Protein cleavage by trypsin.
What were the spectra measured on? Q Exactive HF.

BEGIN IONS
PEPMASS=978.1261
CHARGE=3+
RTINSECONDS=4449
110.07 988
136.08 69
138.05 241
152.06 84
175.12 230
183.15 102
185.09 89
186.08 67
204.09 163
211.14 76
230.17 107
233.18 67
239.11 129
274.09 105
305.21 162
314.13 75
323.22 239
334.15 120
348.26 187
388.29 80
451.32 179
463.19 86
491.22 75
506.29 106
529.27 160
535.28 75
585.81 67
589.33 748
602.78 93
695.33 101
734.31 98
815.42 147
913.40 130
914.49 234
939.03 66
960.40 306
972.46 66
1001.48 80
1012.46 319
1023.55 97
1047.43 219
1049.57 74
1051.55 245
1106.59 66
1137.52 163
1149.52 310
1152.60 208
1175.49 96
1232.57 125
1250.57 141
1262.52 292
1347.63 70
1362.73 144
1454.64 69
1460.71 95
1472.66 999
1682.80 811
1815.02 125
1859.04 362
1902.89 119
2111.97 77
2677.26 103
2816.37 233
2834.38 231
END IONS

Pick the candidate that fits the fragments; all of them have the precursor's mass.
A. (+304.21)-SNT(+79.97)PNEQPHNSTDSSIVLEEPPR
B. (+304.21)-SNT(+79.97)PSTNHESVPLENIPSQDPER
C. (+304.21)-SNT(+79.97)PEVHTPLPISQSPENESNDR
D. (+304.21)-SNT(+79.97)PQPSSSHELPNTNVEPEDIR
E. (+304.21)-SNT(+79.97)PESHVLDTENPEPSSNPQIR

C fits best.

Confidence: 99%
Interpreted peaks: imm H = 110.07 | y1 = 175.12 | int PL-28 = 183.15 | int SP = 185.09 | int PL = 211.14 | int HT = 239.11 | tag ion = 305.21 | int SPE = 314.13 | y4 = 491.22 | b2 = 506.29 | b3-98 = 589.33 | y6 = 734.31 | b5-98 = 815.42 | b5 = 913.40 | b6-98 = 914.49 | y8 = 960.40 | precursor-17^3+ = 972.46 | y18-18^2+ = 1001.48 | b6 = 1012.46 | y9 = 1047.43 | b7-98 = 1051.55 | b7 = 1149.52 | b8-98 = 1152.60 | y10 = 1175.49 | b8-18 = 1232.57 | b8 = 1250.57 | y11 = 1262.52 | b9 = 1347.63 | b10-98 = 1362.73 | y13-18 = 1454.64 | b10 = 1460.71 | y13 = 1472.66 | y15 = 1682.80 | y17-18 = 1902.89